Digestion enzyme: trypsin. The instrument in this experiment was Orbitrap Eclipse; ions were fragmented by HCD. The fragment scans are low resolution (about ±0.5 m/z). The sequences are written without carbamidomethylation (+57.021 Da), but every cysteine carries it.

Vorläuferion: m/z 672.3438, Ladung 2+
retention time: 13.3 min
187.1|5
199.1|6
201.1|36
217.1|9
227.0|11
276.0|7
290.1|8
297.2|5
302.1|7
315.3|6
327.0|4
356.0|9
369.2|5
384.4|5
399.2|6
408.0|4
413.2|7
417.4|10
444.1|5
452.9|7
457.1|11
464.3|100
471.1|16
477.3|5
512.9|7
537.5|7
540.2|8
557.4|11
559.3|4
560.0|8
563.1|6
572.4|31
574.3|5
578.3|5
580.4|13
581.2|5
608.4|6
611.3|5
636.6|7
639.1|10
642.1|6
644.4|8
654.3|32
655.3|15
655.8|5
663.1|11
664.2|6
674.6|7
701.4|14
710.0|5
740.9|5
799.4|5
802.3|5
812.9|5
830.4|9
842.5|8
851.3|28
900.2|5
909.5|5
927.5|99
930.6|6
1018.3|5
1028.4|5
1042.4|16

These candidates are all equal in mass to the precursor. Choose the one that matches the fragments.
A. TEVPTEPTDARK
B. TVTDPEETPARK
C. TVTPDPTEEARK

Option B. Ion matches (b and y): 1 for A, 10 for B and 7 for C.

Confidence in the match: almost certain, 99%
Peak assignments: 464.3: y8++ | 927.5: y8 | 201.1: b2 | 572.4: y5 | 471.1: y4 | 1042.4: y9 | 701.4: y6 | 663.1: precursor-H2O++ | 830.4: y7 | 302.1: b3 | 399.2: b4-H2O | 909.5: y8-H2O